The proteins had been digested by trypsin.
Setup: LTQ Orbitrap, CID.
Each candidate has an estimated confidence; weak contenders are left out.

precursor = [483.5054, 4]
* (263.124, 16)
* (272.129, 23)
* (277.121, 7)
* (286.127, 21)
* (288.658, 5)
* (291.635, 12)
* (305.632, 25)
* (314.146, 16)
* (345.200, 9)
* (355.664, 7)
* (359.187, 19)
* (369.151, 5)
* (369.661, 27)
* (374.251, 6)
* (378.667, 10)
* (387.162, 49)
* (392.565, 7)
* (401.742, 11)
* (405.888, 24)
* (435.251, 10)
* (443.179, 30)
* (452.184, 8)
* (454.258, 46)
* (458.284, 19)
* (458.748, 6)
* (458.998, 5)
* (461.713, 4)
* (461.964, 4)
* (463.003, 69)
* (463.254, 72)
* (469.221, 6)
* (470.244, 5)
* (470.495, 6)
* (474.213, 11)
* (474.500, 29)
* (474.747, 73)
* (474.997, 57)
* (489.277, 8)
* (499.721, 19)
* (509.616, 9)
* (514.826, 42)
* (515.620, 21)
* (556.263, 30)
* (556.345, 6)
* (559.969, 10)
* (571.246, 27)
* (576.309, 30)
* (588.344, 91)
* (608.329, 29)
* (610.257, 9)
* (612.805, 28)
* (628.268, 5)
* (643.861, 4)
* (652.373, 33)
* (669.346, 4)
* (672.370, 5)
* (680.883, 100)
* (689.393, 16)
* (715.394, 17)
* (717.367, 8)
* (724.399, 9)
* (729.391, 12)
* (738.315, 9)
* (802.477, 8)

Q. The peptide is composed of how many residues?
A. 17 residues.

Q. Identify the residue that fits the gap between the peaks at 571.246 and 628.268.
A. Between the peaks lies a gap of 57.022, matching glycine (G), for which the residue mass is 57.021.

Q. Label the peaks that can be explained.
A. y3 374.251, y4 489.277, y5 576.309, y5 2+ 288.658, y6 689.393, y6 2+ 345.200, y7 802.477, y7 2+ 401.742, y8 2+ 458.284, y9 2+ 514.826, y10 2+ 588.344, y10 3+ 392.565, y11 2+ 652.373, y11 3+ 435.251, y12 2+ 680.883, y12 3+ 454.258, y13 2+ 724.399, y14 3+ 515.620, b3 387.162, b5 571.246, b5 2+ 286.127, b6 628.268, b7 2+ 378.667, b8 2+ 452.184, y6-NH3 672.370, y10-CH4SO 2+ 556.345, y11-NH3 2+ 643.861, y13-H2O 2+ 715.394, b3-H2O 369.151, b5-H2O 2+ 277.121, b6-H2O 610.257, b6-H2O 2+ 305.632, b7-H2O 738.315, b7-H2O 2+ 369.661, b8-H2O 2+ 443.179, b9-H2O 2+ 499.721, b10-H2O 2+ 556.263, b11-H2O 2+ 612.805, b12-H2O 2+ 669.346

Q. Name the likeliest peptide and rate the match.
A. RDDPSGQM[+15.9949]LLLLSDARK [almost certain, 99%]